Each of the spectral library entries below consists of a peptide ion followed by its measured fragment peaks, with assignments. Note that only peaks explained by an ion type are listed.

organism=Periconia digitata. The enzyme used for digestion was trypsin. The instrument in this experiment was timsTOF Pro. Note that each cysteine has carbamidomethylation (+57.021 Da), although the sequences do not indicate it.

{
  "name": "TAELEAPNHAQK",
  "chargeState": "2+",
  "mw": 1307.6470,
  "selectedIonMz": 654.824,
  "mz": [302.134, 314.166, 337.157, 346.202, 372.176, 397.212, 415.215, 438.723, 483.257, 495.749, 516.262, 526.245, 544.255, 559.777, 597.298, 604.300, 615.287, 694.356, 765.393, 877.427, 894.439, 963.463, 990.480, 1007.527, 1034.473, 1136.576, 1308.640],
  "i": [5, 1, 2, 3, 1, 1, 1, 1, 2, 2, 2, 7, 9, 5, 2, 2, 4, 36, 25, 1, 33, 1, 2, 17, 3, 28, 100],
  "label": ["b3", "internal-AEL", "internal-HAQ", "y3", "internal-ELE", "b4-18", "b4", "y8-18^2+", "y4", "y9-17^2+", "a5", "b5-18", "b5", "y10-18^2+", "b6-18", "y11^2+", "b6", "y6", "y7", "y8-17", "y8", "b9", "y9-17", "y9", "b10", "y10", "parent"]
}
Reliability: 0.99

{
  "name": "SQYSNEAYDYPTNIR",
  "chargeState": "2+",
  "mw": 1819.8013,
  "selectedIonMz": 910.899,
  "mz": [379.155, 466.190, 494.184, 580.230, 600.342, 692.255, 709.272, 745.388, 763.282, 763.403, 780.321, 803.355, 878.431, 925.362, 943.387, 1041.490, 1058.405, 1112.528, 1203.460, 1221.484, 1241.583, 1355.636, 1442.645, 1605.712, 1820.798],
  "i": [1, 2, 2, 1, 20, 3, 6, 1, 2, 10, 4, 5, 7, 2, 2, 12, 6, 10, 1, 2, 3, 2, 4, 1, 100],
  "label": ["b3", "b4", "internal-YSNE", "b5", "y5", "b6-17", "b6", "y6-18", "b7-17", "y6", "b7", "y13^2+", "y7", "b8-18", "b8", "y8", "b9", "y9", "b10-18", "b10", "y10", "y11", "y12", "y13", "parent"]
}
Reliability: 0.99

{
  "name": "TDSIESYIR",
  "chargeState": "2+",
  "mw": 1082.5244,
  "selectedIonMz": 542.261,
  "mz": [217.077, 276.113, 286.097, 389.199, 390.709, 399.180, 417.194, 451.259, 538.293, 546.232, 615.255, 667.335, 780.417, 867.449, 982.480],
  "i": [3, 2, 8, 4, 2, 1, 3, 1, 37, 2, 2, 100, 28, 85, 22],
  "label": ["b2", "a3", "b3-18", "a4", "y6^2+", "b4-18", "b4", "y3", "y4", "b5", "b6-18", "y5", "y6", "y7", "y8"]
}
Reliability: 0.99

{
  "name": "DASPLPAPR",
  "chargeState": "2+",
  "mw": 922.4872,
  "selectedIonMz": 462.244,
  "mz": [274.100, 298.172, 325.701, 440.256, 484.235, 553.340, 650.394, 737.424],
  "i": [5, 2, 4, 83, 3, 22, 100, 20],
  "label": ["b3", "internal-SPL", "y6^2+", "y4", "b5", "y5", "y6", "y7"]
}
Reliability: 0.95

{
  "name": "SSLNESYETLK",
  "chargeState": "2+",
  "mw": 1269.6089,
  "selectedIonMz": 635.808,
  "mz": [251.099, 288.152, 361.243, 385.168, 402.196, 490.287, 514.213, 531.236, 592.302, 600.258, 626.801, 653.346, 740.376, 851.411, 869.415, 965.463, 966.438, 983.462, 1096.547],
  "i": [1, 4, 3, 3, 8, 13, 3, 4, 6, 4, 10, 21, 66, 3, 42, 5, 21, 100, 51],
  "label": ["internal-SY", "b3", "y3", "b4-17", "b4", "y4", "b5-17", "b5", "y10^2+", "b6-18", "parent-18^2+", "y5", "y6", "y7-18", "y7", "y8-18", "y8-17", "y8", "y9"]
}
Reliability: 0.99